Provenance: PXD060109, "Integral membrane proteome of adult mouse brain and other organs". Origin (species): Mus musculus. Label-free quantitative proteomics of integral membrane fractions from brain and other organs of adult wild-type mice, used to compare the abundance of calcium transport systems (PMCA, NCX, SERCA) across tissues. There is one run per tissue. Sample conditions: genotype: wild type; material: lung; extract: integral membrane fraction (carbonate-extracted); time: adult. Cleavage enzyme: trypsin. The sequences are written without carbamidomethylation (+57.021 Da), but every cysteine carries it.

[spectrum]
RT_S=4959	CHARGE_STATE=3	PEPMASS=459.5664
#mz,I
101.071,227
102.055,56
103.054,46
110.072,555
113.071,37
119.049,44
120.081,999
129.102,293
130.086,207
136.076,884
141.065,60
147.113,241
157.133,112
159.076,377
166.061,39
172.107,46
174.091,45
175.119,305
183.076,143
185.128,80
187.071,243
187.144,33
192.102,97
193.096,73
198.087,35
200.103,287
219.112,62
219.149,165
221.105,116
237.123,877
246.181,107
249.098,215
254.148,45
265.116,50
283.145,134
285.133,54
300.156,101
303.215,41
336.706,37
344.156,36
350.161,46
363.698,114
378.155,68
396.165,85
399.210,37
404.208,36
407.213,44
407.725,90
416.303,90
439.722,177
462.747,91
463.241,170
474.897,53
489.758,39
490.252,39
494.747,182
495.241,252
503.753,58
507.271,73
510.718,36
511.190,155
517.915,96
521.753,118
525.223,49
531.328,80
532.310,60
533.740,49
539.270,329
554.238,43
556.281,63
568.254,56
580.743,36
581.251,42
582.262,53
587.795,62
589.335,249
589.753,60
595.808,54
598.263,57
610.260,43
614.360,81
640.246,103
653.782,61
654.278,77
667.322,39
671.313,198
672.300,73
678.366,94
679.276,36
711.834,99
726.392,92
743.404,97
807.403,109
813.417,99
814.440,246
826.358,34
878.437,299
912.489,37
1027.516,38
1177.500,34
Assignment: DAIAQAEM[Oxidation]DLKR (99%)
Mods: oxidation on M8
Elemental formula: C56H97N17O21S
Monoisotopic mass: 1375.6766 Da
Precursor mass error: +0.6 ppm
Intensity explained: 28%
Bond coverage: 10 of 11
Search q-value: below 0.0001
Source protein: Calcium uniporter protein, mitochondrial (Mcu, Q3UMR5)
Organism: Mus musculus
Measured neutral mass: 1375.677 Da
Order taken from the database: D1-A2
What each peak is: imm. Q (101.071) | imm. E (102.055) | a2 (159.076) | y1 (175.119) | b2 (187.071) | b3 (300.156) | y2 (303.215) | y6 2+ (404.208) | y7-CH4SO 2+ (407.725) | y3 (416.303) | y7 2+ (439.722) | y8-H2O 2+ (494.747) | y8-NH3 2+ (495.241) | y8 2+ (503.753) | y9-CH4SO 2+ (507.271) | y4 (531.328) | y9 2+ (539.270) | y10 2+ (595.808) | y5-CH4SO (614.360) | y5 (678.366) | y6-CH4SO (743.404) | y6 (807.403) | y7-CH4SO (814.440) | y7 (878.437)